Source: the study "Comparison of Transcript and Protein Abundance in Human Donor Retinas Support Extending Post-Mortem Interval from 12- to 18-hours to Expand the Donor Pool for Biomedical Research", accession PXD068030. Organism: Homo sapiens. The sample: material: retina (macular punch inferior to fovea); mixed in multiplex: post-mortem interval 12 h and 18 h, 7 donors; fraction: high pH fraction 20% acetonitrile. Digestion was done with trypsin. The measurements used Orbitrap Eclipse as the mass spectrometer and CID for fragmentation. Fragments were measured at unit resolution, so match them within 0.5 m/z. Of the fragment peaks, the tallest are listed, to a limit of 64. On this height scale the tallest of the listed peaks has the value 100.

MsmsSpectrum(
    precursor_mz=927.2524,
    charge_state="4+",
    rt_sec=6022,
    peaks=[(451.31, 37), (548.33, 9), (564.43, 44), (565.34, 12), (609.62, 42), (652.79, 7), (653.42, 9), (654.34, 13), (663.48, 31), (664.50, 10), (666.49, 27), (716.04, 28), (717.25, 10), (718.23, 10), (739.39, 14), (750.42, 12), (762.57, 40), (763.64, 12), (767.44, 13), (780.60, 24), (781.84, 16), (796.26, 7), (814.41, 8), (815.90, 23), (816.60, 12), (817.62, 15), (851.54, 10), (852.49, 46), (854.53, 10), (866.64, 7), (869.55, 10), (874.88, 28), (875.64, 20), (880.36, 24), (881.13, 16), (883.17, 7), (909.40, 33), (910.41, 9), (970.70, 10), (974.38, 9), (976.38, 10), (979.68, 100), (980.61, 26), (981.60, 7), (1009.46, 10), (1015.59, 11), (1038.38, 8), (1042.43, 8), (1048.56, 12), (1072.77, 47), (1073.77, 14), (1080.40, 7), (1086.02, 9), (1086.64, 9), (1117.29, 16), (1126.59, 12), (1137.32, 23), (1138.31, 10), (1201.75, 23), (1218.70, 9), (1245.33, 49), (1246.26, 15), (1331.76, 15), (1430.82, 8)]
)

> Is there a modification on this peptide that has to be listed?
Yes. Modification(s): a TMTpro tag on the N-terminus and a TMTpro tag on K30.

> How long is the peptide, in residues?
A total of 30 residues.

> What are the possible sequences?
[TMTpro]-ASSEAPEELIVEAEVVDAEESPSATVVVIK[TMTpro] - secure

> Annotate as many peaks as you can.
b16(2+) at 979.68 | b18(2+) at 1072.77 | y2 at 564.43 | y9(2+) at 609.62 | y4 at 762.57 | y1 at 451.31 | y3 at 663.48 | b20(2+) at 1201.75 | b19(2+) at 1137.32 | y13(2+) at 817.62 | b10 at 1331.76 | y4 13C at 763.64 | b5 at 750.42 | y2 13C at 565.34 | b16-H2O(2+) at 970.70 | b7 at 976.38 | y3 13C at 664.50 | y16(2+) at 974.38 | b9 at 1218.70 | b11 at 1430.82 | y17(2+) at 1038.38 | y10(2+) at 652.79